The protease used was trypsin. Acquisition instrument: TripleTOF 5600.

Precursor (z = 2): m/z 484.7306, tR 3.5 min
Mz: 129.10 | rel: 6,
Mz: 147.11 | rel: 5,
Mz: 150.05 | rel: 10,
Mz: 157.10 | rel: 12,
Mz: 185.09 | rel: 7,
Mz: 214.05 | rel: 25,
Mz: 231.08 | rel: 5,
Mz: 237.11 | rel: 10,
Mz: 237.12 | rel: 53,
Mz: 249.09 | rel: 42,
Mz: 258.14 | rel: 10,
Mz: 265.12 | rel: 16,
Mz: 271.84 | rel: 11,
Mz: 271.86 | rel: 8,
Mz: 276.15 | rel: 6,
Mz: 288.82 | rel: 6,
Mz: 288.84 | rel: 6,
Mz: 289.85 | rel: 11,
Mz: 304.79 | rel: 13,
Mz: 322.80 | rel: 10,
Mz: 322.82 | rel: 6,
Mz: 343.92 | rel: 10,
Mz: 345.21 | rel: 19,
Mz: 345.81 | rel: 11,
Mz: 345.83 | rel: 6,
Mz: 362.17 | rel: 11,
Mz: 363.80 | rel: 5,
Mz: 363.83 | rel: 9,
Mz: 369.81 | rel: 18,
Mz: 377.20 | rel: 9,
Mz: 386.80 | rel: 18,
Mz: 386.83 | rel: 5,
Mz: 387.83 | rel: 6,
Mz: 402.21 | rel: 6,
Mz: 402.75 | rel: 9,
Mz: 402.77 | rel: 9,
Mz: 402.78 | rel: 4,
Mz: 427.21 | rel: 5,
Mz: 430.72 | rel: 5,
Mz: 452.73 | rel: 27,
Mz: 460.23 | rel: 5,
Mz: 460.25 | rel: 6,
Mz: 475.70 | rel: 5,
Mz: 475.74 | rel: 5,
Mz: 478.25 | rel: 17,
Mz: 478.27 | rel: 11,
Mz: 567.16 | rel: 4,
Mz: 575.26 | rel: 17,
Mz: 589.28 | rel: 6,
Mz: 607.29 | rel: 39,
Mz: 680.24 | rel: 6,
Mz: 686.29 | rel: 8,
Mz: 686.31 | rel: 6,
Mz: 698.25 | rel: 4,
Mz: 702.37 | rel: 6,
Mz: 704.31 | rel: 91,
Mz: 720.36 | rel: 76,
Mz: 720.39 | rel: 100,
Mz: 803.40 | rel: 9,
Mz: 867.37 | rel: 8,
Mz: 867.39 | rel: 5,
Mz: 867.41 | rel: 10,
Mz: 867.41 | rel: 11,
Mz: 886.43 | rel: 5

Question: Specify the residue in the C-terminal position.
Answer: The residue is lysine (K).

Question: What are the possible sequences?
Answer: {"TM(+15.99)LETTEK": "90%"}

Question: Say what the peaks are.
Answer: 129.10 = y1-H2O, 147.11 = y1, 185.09 = b2-CH4SO, 231.08 = b2-H2O, 249.09 = b2, 258.14 = y2-H2O, 276.15 = y2, 362.17 = b3, 377.20 = y3, 452.73 = precursor-CH4SO++, 460.25 = y4-H2O, 475.74 = precursor-H2O++, 478.25 = y4, 589.28 = y5-H2O, 607.29 = y5, 702.37 = y6-H2O, 720.39 = y6, 803.40 = y7-CH4SO, 867.41 = y7

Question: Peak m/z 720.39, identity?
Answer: Assignment for m/z 720.39: y6, i.e. the last 6 residues (LETTEK), charge 1+.